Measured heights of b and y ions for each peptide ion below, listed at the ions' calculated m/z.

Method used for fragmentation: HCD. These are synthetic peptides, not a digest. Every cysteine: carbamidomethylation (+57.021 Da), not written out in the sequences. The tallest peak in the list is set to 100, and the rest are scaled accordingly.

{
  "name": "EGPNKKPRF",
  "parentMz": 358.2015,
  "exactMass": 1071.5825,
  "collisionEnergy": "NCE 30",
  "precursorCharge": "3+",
  "moz": [166.086, 210.124, 274.171, 322.187, 338.219, 395.240, 419.240, 443.767, 454.259, 472.277, 547.335, 675.430, 789.473],
  "I": [1, 8, 2, 4, 9, 16, 100, 17, 11, 14, 15, 8, 5],
  "ann": ["y1", "y3++", "y4++", "y2", "y5++", "y6++", "y3", "y7++", "b8++", "y8++", "y4", "y5", "y6"]
}

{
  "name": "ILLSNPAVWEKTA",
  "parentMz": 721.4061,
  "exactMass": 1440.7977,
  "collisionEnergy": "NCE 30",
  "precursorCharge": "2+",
  "moz": [191.103, 227.175, 319.198, 340.259, 427.292, 448.240, 451.243, 508.264, 541.334, 608.322, 634.320, 676.882, 733.388, 804.425, 808.493, 901.478, 1015.521, 1102.553, 1123.615, 1215.637, 1328.721],
  "I": [10, 100, 23, 18, 5, 16, 10, 2, 5, 5, 38, 3, 12, 4, 4, 67, 16, 36, 3, 39, 4],
  "ann": ["y2", "b2", "y3", "b3", "b4", "y4", "y8++", "y9++", "b5", "y11++", "y5", "b12++", "y6", "y7", "b8", "y8", "y9", "y10", "b10", "y11", "y12"]
}

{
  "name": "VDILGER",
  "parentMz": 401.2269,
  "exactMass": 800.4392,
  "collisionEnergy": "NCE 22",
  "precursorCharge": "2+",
  "moz": [175.119, 215.103, 294.179, 304.162, 328.187, 361.183, 441.271, 474.267, 587.351, 702.378],
  "I": [5, 52, 18, 3, 35, 85, 3, 98, 100, 71],
  "ann": ["y1", "b2", "y5++", "y2", "b3", "y3", "b4", "y4", "y5", "y6"]
}

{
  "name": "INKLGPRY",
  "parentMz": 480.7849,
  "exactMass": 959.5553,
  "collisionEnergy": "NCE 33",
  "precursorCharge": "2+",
  "moz": [182.081, 228.134, 356.229, 367.221, 424.243, 435.235, 469.313, 492.257, 605.341, 733.436, 847.478],
  "I": [20, 13, 9, 15, 22, 9, 11, 100, 97, 49, 26],
  "ann": ["y1", "b2", "b3", "y6++", "y7++", "y3", "b4", "y4", "y5", "y6", "y7"]
}

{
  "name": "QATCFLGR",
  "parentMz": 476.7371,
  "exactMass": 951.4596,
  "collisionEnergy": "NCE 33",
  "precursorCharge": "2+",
  "moz": [175.119, 200.103, 232.140, 301.151, 326.665, 345.224, 377.189, 412.708, 492.293, 652.324, 753.371, 824.408],
  "I": [25, 13, 64, 8, 14, 59, 10, 1, 94, 65, 100, 23],
  "ann": ["y1", "b2", "y2", "b3", "y5++", "y3", "y6++", "y7++", "y4", "y5", "y6", "y7"]
}

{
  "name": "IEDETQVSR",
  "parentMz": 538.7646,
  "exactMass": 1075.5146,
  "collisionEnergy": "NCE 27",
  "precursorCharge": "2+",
  "moz": [175.119, 243.134, 262.151, 358.161, 361.219, 482.223, 487.203, 489.278, 590.326, 719.368, 834.395, 963.438],
  "I": [2, 40, 9, 8, 8, 2, 3, 8, 17, 12, 100, 35],
  "ann": ["y1", "b2", "y2", "b3", "y3", "y8++", "b4", "y4", "y5", "y6", "y7", "y8"]
}

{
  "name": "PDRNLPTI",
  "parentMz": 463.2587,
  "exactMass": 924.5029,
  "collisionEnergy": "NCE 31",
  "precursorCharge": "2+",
  "moz": [132.102, 213.087, 233.150, 242.119, 298.661, 330.202, 347.188, 369.188, 397.711, 483.231, 596.315, 713.430, 794.416, 828.457],
  "I": [16, 2, 8, 3, 22, 18, 36, 5, 10, 28, 100, 3, 22, 9],
  "ann": ["y1", "b2", "y2", "b4++", "b5++", "y3", "b6++", "b3", "b7++", "b4", "b5", "y6", "b7", "y7"]
}

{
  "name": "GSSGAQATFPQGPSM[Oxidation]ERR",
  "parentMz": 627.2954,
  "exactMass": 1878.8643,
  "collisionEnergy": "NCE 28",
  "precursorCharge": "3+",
  "moz": [145.061, 175.119, 289.114, 331.220, 360.151, 424.706, 488.210, 537.261, 559.247, 610.796, 661.320, 696.838, 760.867, 796.386, 824.897, 868.413],
  "I": [8, 2, 2, 3, 8, 3, 3, 26, 3, 22, 64, 100, 77, 24, 33, 20],
  "ann": ["b2", "y1", "b4", "y2", "b5", "y7++", "b6", "y9++", "b7", "y10++", "y11++", "y12++", "y13++", "y14++", "y15++", "y16++"]
}

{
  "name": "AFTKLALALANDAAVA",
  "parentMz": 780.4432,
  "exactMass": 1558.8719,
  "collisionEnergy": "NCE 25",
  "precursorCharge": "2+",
  "moz": [189.123, 260.160, 465.295, 500.813, 557.835, 560.267, 615.348, 631.305, 632.377, 650.867, 671.390, 686.385, 735.919, 744.389, 745.461, 815.426, 816.498, 929.582, 1000.619, 1114.662, 1229.689, 1300.726, 1371.763],
  "I": [34, 6, 5, 10, 7, 6, 79, 12, 18, 100, 9, 56, 10, 10, 49, 7, 43, 53, 32, 4, 9, 10, 36],
  "ann": ["y2", "y3", "b9++", "b10++", "b11++", "y6", "b12++", "y7", "b6", "b13++", "y14++", "b14++", "b15++", "y8", "b7", "y9", "b8", "b9", "b10", "b11", "b12", "b13", "b14"]
}

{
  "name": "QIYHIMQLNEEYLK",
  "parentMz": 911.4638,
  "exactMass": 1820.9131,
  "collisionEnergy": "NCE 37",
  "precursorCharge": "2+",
  "moz": [147.113, 242.150, 260.197, 423.260, 542.272, 552.303, 655.356, 681.345, 709.361, 786.397, 795.388, 908.472, 1036.531, 1167.571, 1280.656],
  "I": [100, 48, 65, 39, 58, 22, 48, 13, 18, 61, 11, 16, 14, 47, 22],
  "ann": ["y1", "b2", "y2", "y3", "b4", "y4", "b5", "y5", "y11++", "b6", "y6", "y7", "y8", "y9", "y10"]
}

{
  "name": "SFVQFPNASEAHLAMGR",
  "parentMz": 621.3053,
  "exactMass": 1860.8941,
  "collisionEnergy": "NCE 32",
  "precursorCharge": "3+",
  "moz": [175.119, 232.140, 235.108, 274.155, 334.176, 342.684, 363.181, 378.203, 434.218, 462.235, 486.240, 521.759, 547.302, 578.780, 609.303, 627.306, 684.361, 700.841, 755.398, 764.870, 814.404, 820.399, 884.441, 891.436, 971.473, 1042.510, 1156.553, 1253.606, 1400.674],
  "I": [3, 6, 65, 1, 13, 2, 7, 2, 17, 4, 4, 9, 13, 15, 4, 100, 15, 40, 16, 2, 2, 3, 9, 1, 17, 13, 11, 19, 2],
  "ann": ["y1", "y2", "b2", "y5++", "b3", "y6++", "y3", "y7++", "y4", "b4", "y9++", "y10++", "y5", "y11++", "b5", "y12++", "y6", "y13++", "y7", "y14++", "y15++", "b7", "y8", "b8", "y9", "y10", "y11", "y12", "y13"]
}

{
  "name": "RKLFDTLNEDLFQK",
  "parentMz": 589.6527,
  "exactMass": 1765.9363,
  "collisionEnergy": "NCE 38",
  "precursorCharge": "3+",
  "moz": [147.113, 273.182, 275.171, 285.203, 330.695, 381.219, 398.287, 422.240, 437.761, 494.782, 535.324, 545.356, 559.304, 616.817, 650.351, 660.383, 761.430, 779.393, 874.515, 893.436, 988.557, 1006.520, 1107.568, 1232.627],
  "I": [33, 4, 46, 9, 15, 21, 21, 69, 5, 6, 40, 28, 4, 26, 41, 100, 54, 34, 17, 62, 5, 9, 3, 10],
  "ann": ["y1", "b4++", "y2", "b2", "b5++", "b6++", "b3", "y3", "b7++", "b8++", "y4", "b4", "b9++", "b10++", "y5", "b5", "b6", "y6", "b7", "y7", "b8", "y8", "y9", "b10"]
}

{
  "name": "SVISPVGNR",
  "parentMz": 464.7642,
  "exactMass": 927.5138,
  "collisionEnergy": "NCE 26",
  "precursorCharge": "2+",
  "moz": [175.119, 187.108, 271.656, 300.192, 315.172, 346.183, 371.714, 387.224, 445.252, 542.305, 629.337, 742.421],
  "I": [2, 50, 56, 19, 12, 5, 8, 14, 4, 91, 100, 83],
  "ann": ["y1", "b2", "y5++", "b3", "y6++", "y3", "y7++", "b4", "y4", "y5", "y6", "y7"]
}

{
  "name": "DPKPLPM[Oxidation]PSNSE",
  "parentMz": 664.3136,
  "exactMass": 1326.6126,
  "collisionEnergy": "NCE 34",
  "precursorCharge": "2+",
  "moz": [148.060, 213.087, 235.092, 324.689, 341.182, 349.135, 398.207, 436.167, 438.235, 490.250, 533.220, 551.319, 590.787, 606.800, 648.372, 680.256, 777.308, 795.407, 890.392, 979.492, 987.445, 1093.535, 1115.540],
  "I": [25, 26, 56, 17, 34, 15, 17, 6, 8, 3, 100, 62, 2, 5, 3, 3, 26, 34, 1, 5, 5, 2, 1],
  "ann": ["y1", "b2", "y2", "b6++", "b3", "y3", "b7++", "y4", "b4", "b9++", "y5", "b5", "b11++", "y11++", "b6", "y6", "y7", "b7", "y8", "b9", "y9", "b10", "y10"]
}